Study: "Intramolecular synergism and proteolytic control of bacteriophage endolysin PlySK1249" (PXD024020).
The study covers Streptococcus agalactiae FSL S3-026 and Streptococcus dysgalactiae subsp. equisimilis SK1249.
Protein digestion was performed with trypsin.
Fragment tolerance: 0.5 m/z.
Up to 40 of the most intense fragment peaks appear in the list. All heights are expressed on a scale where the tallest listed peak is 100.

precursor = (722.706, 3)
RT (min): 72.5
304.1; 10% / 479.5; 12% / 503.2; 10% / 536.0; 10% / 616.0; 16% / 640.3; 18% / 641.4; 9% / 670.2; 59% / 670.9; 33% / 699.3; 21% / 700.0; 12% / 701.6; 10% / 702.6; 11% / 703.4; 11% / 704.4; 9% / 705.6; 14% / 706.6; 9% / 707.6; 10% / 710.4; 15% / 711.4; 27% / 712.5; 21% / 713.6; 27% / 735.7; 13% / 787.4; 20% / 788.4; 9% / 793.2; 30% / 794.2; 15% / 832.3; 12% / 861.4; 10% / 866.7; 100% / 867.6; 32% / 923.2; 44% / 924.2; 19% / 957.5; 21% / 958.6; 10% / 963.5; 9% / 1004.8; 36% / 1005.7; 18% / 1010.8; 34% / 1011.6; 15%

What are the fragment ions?
* 503.2 = y4
* 640.3 = y5
* 787.4 = y6
* 957.5 = y8
* 479.5 = y8^2+
* 536.0 = y9^2+
* 735.7 = y12^2+
* 793.2 = y13^2+
* 866.7 = y14^2+
* 923.2 = y15^2+
* 616.0 = y15^3+
* 1004.8 = y16^2+
* 670.2 = y16^3+
* 699.3 = y17^3+
* 832.3 = b14^2+
* 1010.8 = b17^2+
* 304.1 = b3-H2O
* 641.4 = y5 13C
* 788.4 = y6 13C
* 958.6 = y8 13C

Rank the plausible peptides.
ASYLFDHVYIGLFHNLEK - 99%

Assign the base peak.
You are looking at y14^2+ at m/z 866.7, which corresponds to the last 14 residues (FDHVYIGLFHNLEK), charge 2+.

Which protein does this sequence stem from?
Phosphopantetheine adenylyltransferase (coaD, A0A0H1UFV6, Streptococcus agalactiae), residues 25 to 42.

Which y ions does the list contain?
y4, y5, y6, y8, y9, y12, y13, y14, y15, y16 and y17.

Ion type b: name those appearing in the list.
b14 and b17.